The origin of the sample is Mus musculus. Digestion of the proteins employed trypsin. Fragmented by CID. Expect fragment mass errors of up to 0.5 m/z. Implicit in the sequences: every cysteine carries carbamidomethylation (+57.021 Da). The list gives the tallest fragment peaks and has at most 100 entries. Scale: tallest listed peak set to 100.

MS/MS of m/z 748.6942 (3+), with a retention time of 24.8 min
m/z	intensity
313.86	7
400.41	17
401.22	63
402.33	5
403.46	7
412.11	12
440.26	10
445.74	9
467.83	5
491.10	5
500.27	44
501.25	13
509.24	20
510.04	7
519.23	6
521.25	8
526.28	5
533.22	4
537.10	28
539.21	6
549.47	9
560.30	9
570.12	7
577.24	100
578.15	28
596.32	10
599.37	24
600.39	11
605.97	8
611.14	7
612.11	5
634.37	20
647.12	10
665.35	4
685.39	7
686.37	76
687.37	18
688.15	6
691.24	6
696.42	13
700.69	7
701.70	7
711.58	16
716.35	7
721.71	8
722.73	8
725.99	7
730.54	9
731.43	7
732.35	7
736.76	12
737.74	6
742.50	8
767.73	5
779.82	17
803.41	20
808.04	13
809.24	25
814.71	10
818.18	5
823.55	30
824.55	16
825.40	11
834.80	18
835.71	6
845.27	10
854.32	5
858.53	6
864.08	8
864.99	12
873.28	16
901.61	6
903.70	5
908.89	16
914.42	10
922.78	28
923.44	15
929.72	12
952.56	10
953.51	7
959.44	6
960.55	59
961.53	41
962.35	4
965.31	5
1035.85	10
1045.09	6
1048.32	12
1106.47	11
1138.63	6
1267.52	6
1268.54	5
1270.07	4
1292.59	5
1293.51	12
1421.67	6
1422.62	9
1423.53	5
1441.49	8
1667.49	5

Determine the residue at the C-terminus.
Arginine, R.

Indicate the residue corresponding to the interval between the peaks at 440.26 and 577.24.
A difference of 136.98 is observed; it matches histidine (H), residue mass 137.06.

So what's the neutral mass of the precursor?
2243.061 Da, i.e. (m/z − 1.00728) × 3.

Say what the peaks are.
- 401.22: y3
- 440.26: b4
- 445.74: b8²⁺
- 500.27: y4
- 501.25: y4 isotope
- 560.30: b5-NH3
- 577.24: b5
- 578.15: b5 isotope
- 599.37: y5
- 600.39: y5 isotope
- 634.37: y11²⁺
- 647.12: b12²⁺
- 686.37: y6
- 687.37: y6 isotope
- 711.58: b13²⁺
- 779.82: b14²⁺
- 803.41: b7
- 823.55: b15²⁺ or y7
- 834.80: y15²⁺
- 864.08: b16-H2O²⁺
- 873.28: b16²⁺ or b8-NH3
- 922.78: b17²⁺
- 952.56: y8 or y17²⁺
- 959.44: b9-H2O
- 1106.47: b10
- 1138.63: y10
- 1267.52: y11
- 1268.54: y11 isotope
- 1292.59: b12
- 1421.67: b13

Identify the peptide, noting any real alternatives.
RSPVHPESSEGEEHSVVPER
ID confidence: 0.99

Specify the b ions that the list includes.
b4, b5, b7, b8, b10, b12, b13, b14 and b17.